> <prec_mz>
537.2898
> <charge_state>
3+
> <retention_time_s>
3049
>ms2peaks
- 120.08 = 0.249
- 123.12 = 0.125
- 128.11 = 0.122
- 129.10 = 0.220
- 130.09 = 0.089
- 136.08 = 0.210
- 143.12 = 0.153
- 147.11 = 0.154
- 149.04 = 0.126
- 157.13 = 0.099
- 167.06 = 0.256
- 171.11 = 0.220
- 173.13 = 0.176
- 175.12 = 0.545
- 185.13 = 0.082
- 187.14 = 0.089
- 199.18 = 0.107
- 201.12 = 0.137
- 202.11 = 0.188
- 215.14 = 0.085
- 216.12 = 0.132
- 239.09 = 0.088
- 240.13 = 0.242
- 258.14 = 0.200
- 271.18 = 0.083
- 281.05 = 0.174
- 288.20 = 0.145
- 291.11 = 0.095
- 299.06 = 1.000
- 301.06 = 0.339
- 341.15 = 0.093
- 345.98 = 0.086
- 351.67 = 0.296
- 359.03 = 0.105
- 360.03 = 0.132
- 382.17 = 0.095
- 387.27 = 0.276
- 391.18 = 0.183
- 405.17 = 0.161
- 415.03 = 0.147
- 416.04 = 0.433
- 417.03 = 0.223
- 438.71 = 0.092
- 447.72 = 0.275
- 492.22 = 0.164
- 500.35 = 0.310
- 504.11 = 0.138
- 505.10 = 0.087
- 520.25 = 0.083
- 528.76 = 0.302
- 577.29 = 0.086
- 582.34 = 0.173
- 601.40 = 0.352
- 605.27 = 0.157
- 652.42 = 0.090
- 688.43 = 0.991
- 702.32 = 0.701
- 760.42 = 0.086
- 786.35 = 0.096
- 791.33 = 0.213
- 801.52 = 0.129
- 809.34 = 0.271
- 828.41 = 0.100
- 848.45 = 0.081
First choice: (+42.01)-HEKEDGAISTIVLR (85%)
Modified residues: acetylation on the N-terminus; Chemical formula: C69H116N20O24; Matched intensity: 28%; Backbone bonds with an ion: 8 of 13; Measured neutral mass: 1608.848 Da
Annotated peaks: {"y1": 175.12, "y2-17": 271.18, "y2": 288.20, "b2-18": 291.11, "b5^2+": 341.15, "y3": 387.27, "b7^2+": 405.17, "y4": 500.35, "y5": 601.40, "y6": 688.43, "b7-18": 791.33, "y7": 801.52, "b7": 809.34}

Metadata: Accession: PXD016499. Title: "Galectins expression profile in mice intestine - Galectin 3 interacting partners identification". Sample organism: Mus musculus. Sample details: strain: C57BL/6; material: jejunum enterocytes. Digestion protease: trypsin. MS/MS fragmentation: HCD.